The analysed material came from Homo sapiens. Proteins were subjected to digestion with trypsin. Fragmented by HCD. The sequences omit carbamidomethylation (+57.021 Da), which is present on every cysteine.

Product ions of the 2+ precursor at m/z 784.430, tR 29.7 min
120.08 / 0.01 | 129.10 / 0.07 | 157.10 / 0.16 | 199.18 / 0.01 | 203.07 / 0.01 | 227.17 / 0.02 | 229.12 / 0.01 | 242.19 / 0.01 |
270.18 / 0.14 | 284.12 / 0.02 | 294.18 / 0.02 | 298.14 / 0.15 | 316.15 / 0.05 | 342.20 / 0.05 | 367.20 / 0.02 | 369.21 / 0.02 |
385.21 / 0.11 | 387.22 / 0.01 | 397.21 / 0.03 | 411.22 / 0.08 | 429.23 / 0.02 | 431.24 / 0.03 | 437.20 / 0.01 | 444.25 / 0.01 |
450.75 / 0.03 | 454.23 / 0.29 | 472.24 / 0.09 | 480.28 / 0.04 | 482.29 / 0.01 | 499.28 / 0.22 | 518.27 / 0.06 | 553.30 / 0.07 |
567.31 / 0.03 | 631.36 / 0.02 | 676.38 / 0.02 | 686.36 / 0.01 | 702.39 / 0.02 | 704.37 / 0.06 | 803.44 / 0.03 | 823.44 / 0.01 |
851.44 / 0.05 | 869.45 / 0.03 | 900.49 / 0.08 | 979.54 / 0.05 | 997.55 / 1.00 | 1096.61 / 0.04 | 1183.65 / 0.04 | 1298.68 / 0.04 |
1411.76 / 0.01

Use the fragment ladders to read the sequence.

For precursor m/z 784.430 and charge 2+: neutral mass 1566.845 Da.

y ladder, starting at 19.018 for water plus a proton, read from the C-terminus:
y2 294.18: +275.16 = a gap that fits F + K (order open)
y3 431.24: +137.06 = H
y4 518.27: +87.03 = S
y5 631.36: +113.09 = L/I
y6 702.39: +71.03 = A
y7 803.44: +101.05 = T
y8 900.49: +97.05 = P
y9 997.55: +97.06 = P
y10 1096.61: +99.06 = V
y11 1183.65: +87.04 = S
y12 1298.68: +115.03 = D
y13 1411.76: +113.08 = L/I
From the last y ion to the whole peptide (MH+): 156.09 = a gap that fits R, or G + V (order open)

b series, read from the N-terminus, beginning at a proton (1.007):
b? 157.10: +156.09 = a gap that fits R, or G + V (order open)
b? 270.18: +113.08 = L/I
b? 385.21: +115.03 = D
b? 472.24: +87.03 = S

Result: [156.09]LDSVPPTALSH[275.16], incomplete where a mass is shown. L = Leu or Ile.

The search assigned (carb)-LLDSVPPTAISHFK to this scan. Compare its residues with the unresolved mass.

(carb)-L accounts for the 156.09 gap (calc. 156.090).
FK accounts for the 275.16 gap (calc. 275.163).
The whole peptide comes to 1566.841 Da, against 1566.845 measured.

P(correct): 0.99
Peak identities: 120.08: Imm-F, 129.10: a1, 157.10: b1, 203.07: int DS, 229.12: int LD, 242.19: a2, 270.18: b2, 294.18: y2, 298.14: int LDS-H2O, 316.15: int LDS, 367.20: b3-H2O, 385.21: b3, 431.24: y3, 444.25: a4, 450.75: y8 2+, 454.23: b4-H2O, 472.24: b4, 480.28: int PPTAI, 499.28: y9 2+, 518.27: y4, 553.30: b5-H2O, 567.31: int PPTAIS, 631.36: y5, 702.39: y6, 803.44: y7, 900.49: y8, 979.54: y9-H2O, 997.55: y9, 1096.61: y10, 1183.65: y11, 1298.68: y12, 1411.76: y13